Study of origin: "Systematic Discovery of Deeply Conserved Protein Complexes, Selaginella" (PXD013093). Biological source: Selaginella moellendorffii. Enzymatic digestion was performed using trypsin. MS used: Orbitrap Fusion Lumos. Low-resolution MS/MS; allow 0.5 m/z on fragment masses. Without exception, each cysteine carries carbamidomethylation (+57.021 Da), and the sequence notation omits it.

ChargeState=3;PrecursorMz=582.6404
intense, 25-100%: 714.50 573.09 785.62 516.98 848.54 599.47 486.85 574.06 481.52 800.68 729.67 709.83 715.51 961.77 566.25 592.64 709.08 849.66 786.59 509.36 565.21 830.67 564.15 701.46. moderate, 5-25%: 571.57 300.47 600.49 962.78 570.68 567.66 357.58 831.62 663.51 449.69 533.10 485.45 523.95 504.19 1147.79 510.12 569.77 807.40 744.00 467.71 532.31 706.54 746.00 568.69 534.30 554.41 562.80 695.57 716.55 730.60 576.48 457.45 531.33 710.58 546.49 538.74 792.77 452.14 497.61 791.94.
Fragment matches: 599.47 [y6]; 300.47 [y6 2+]; 714.50 [y7 +D]; 785.62 [y8 +A]; 695.57 [y14 2+]; 746.00 [y15 2+ +T]; 485.45 [b6]; 701.46 [b8 +SE]; 848.54 [b9 +F]; 481.52 [b10 2+ +L]; 516.98 [b11 2+ +A]; 1147.79 [b12 +D]; 744.00 [b16 2+]; 800.68 [b17 2+ +L]; 554.41 [b7-H2O]; 706.54 [b15-H2O 2+]; 600.49 [y6 M+1]; 786.59 [y8 M+1]; 849.66 [b9 M+1]
Peptide matches:
* VGVTGASEFLADPNAGLK - very likely
Modifications: none; Formula: C77H124N20O26; Mass error: -0.1 ppm; Matched intensity: 41%; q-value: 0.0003; Source protein: DSBA-like thioredoxin domain-containing protein (SELMODRAFT_163159, D8TAV3); Location: 149-166; Organism: Selaginella moellendorffii; Residues the ladder does not order: V1-V3, G5-A6, S7-E8, P13-G16